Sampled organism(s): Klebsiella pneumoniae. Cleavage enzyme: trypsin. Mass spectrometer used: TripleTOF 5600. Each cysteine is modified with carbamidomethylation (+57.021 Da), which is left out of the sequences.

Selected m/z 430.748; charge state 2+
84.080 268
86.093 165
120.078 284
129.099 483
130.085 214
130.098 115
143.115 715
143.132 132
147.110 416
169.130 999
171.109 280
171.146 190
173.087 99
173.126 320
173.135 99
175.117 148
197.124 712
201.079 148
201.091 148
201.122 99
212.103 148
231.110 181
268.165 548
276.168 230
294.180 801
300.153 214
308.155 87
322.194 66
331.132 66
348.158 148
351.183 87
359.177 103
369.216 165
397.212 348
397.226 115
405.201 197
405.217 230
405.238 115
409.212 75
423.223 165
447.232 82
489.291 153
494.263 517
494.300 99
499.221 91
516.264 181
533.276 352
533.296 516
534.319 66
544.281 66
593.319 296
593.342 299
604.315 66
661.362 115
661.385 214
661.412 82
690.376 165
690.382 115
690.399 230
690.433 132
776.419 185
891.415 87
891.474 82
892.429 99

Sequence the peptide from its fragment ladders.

A neutral mass of 859.481 Da follows from the precursor at m/z 430.748 with charge 2+.

y series, read from the C-terminus, starting from water plus a proton (19.018):
y1 147.110: +128.092 = K
y2 294.180: +147.070 = F
y3 423.223: +129.043 = E
y4 494.263: +71.040 = A
y5 593.319: +99.056 = V
y6 690.382: +97.063 = P
The whole peptide (MH+) lies 170.11 above the last y ion, matching a gap that fits A + V, or G + L/I (order open)

What the steps support is [170.11]PVAEFK; they leave the rest open.

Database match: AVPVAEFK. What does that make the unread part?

AV accounts for the 170.11 gap (calc. 170.106).
Total: 859.480 Da calculated, 859.481 Da from the precursor.

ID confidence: 0.99
Explained peaks: immonium K-NH3 = 84.080; immonium F = 120.078; y1-NH3 = 130.085; y1 = 147.110; b3 = 268.165; y2-H2O = 276.168; y2 = 294.180; VAE internal = 300.153; y3-H2O = 405.217; y3 = 423.223; y4 = 494.263; y5 = 593.319; y6 = 690.382